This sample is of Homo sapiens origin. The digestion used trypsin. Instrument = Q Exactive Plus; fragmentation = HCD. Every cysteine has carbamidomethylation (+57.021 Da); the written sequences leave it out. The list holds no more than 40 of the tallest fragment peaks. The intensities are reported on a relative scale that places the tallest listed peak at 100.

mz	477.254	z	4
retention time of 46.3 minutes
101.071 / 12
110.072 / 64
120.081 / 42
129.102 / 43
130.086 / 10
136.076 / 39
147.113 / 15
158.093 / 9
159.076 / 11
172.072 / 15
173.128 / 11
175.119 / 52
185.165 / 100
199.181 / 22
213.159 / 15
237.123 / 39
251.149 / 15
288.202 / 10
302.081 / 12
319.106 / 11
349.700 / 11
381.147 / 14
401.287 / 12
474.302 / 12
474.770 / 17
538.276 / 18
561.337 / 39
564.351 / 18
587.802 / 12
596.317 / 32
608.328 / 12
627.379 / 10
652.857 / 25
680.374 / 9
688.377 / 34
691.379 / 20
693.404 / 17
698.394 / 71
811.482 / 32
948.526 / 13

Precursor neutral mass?
M = (m/z − 1.00728) × 4 = 1904.987 Da.

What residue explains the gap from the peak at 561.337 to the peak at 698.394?
The distance between the peaks is 137.057, which fits the residue mass of histidine (H), 137.059.

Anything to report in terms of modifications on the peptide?
Yes. Reportable: oxidation on M5.

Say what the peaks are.
immonium H	110.072
y1-NH3	158.093
internal-GN	172.072
y1	175.119
a2	185.165
b2	213.159
internal-HL	251.149
internal-GNM(ox)	319.106
y6++	349.700
y4	474.302
y8++	474.770
y5	561.337
y10-NH3++	587.802
y10++	596.317
y11++	652.857
y6-H2O	680.374
y12++	688.377
y6	698.394
y7	811.482
y8	948.526

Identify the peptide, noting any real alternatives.
VIGNM(ox)ALNEHLHSSIVR (prob. 99%)